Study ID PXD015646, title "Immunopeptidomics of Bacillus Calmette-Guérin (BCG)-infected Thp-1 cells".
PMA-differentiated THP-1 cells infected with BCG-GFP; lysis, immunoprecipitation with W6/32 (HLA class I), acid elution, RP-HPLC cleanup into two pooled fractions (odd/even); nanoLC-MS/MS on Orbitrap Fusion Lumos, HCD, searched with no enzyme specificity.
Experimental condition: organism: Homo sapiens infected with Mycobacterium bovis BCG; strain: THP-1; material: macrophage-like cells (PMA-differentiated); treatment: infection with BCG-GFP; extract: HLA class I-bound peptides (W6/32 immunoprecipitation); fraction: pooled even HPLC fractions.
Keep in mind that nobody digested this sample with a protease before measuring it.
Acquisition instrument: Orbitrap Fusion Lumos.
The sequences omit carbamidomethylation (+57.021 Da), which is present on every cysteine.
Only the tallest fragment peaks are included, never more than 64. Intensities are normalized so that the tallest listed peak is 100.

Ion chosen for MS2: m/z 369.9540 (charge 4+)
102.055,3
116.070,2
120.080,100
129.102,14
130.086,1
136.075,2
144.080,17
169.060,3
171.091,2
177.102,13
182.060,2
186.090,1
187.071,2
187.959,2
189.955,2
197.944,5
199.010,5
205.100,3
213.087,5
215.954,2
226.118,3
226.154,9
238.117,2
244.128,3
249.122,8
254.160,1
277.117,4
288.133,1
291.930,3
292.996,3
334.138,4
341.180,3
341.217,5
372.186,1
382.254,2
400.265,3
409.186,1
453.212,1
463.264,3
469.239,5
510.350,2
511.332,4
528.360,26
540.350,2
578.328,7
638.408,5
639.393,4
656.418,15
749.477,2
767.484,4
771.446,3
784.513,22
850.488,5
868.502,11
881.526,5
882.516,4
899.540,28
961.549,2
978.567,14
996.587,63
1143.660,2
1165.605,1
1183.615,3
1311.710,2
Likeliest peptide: FEGFPDKQPRKK
Confidence in the match: 0.99
PTMs: none
Chemical formula: C68H105N19O18
Intensity explained: 70%
Bond coverage: 7 of 11
Neutral mass: 1475.787 Da
Peak identities:
* 102.055 = Imm-E
* 120.080 = Imm-F
* 129.102 = y1-H2O
* 130.086 = y1-NH3
* 169.060 = EG-H2O internal
* 187.071 = EG internal
* 213.087 = PD internal
* 226.118 = QP internal
* 244.128 = DK internal
* 249.122 = a2
* 254.160 = PR internal
* 277.117 = b2
* 334.138 = b3
* 341.180 = PDK internal
* 372.186 = DKQ internal
* 382.254 = PRK internal
* 469.239 = PDKQ internal
* 510.350 = y4-H2O
* 511.332 = y4-NH3
* 528.360 = y4
* 639.393 = y5-NH3
* 656.418 = y5
* 767.484 = y6-NH3
* 784.513 = y6
* 881.526 = y7-H2O
* 882.516 = y7-NH3
* 899.540 = y7
* 996.587 = y8
* 1143.660 = y9
* 1311.710 = y11-H2O